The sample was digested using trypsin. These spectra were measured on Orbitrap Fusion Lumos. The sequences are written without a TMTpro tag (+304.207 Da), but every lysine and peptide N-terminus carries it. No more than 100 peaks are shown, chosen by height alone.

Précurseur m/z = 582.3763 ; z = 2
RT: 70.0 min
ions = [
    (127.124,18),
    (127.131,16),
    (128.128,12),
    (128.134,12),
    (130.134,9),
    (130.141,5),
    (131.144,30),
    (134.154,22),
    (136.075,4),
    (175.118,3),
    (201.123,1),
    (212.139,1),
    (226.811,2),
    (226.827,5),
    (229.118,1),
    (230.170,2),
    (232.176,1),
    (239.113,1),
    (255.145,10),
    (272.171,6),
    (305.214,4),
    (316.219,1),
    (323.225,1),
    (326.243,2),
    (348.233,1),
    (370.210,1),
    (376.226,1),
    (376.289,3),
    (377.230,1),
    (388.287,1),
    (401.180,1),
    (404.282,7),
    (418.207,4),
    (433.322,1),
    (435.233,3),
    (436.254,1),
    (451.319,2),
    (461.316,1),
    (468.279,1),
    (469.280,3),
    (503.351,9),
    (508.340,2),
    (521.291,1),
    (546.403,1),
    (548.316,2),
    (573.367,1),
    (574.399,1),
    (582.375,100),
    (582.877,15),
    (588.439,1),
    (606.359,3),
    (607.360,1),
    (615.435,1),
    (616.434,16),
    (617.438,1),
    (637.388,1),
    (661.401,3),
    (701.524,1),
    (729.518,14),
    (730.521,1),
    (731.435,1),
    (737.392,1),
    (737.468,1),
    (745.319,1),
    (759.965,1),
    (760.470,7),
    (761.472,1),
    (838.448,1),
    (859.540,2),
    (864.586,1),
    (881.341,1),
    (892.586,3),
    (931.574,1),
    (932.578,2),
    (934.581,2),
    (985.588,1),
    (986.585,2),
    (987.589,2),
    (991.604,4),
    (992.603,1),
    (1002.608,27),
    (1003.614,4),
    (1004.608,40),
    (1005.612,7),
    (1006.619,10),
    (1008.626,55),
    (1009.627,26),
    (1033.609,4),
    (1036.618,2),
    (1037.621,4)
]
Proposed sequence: VVILYPR (0.99)
PTMs: only the fixed ones | Mass error: -1.6 ppm | Backbone bonds with an ion: 6 of 6 | Precursor neutral mass: 1162.738 Da | Stretches of unproven order: none
Assignments: y1 175.118; y2 272.171; y3 435.233; y4 548.316; y5 661.401; y6 760.470; b1 404.282; b2 503.351; b3 616.434; b4 729.518; b5 892.586; y2-NH3 255.145; y3-NH3 418.207; a1 376.289; a3 588.439; a4 701.524; a5 864.586; p-H2O(2+) 573.367; p(2+) 582.375; internal VIL 326.243; immonium Y 136.075; whole tag 305.214; reporter ion 127.124; reporter ion 127.131; reporter ion 128.128; reporter ion 128.134; reporter ion 130.134; reporter ion 130.141; reporter ion 131.144; reporter ion 134.154; p(2+) 13C 582.877; b3 13C 617.438; b4 13C 730.521; y6 13C 761.472